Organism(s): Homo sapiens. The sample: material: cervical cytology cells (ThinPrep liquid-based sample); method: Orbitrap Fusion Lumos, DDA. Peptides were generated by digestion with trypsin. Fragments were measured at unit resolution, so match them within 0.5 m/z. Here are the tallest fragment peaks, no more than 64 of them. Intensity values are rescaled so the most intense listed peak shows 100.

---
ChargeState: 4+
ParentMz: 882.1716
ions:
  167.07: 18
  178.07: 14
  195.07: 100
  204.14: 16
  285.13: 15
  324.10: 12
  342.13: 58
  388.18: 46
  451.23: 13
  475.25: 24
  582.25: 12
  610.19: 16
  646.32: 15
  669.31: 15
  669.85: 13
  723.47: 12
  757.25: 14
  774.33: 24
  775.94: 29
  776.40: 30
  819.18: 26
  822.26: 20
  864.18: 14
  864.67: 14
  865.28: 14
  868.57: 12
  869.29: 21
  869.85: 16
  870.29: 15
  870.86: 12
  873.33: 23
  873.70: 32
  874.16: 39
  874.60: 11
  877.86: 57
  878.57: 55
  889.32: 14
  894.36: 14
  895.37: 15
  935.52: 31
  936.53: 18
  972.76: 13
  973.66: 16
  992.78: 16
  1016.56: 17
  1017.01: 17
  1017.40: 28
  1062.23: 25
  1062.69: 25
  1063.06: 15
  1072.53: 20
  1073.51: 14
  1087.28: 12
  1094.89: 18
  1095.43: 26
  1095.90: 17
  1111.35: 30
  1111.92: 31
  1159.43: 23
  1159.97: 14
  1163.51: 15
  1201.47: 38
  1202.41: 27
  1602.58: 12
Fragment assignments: {"y2": 204.14, "y4": 388.18, "y5": 475.25, "y7": 646.32, "y8": 774.33, "y9": 889.32, "y10": 1017.40, "y12": 1201.47, "y17^2+": 869.85, "y22^2+": 1095.43, "y23^2+": 1159.43, "y25^3+": 864.67, "y29^3+": 1016.56, "y30^3+": 1062.23, "y31^3+": 1111.35, "b2": 195.07, "b3": 342.13, "b5": 610.19, "b7": 822.26, "b8": 935.52, "b9": 1072.53, "b11^2+": 669.31, "b16^2+": 894.36, "b21^2+": 1163.51, "b21^3+": 775.94, "b3-18": 324.10, "a2": 167.07, "a4": 451.23, "a5": 582.25, "prec-18^4+": 877.86, "b8 isotope": 936.53, "b9 isotope": 1073.51, "y12 isotope": 1202.41}
Peptide candidates:
  GHFHMIVIHHKGGQAHHGTQNPSQDQGNSPSGK - very strong
PTMs: none | Chemical formula: C149H225N53O46S | Calculated monoisotopic mass: 3524.6617 Da | Bonds covered: 18 of 32 | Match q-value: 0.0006 | Protein's organism: Homo sapiens | Observed mass: 3524.657 Da | Residues the ladder does not order: G1-H2, I6-V7, G12-H16, H17-N21, P22-S23, G27-N28, P30-S31, G32-K33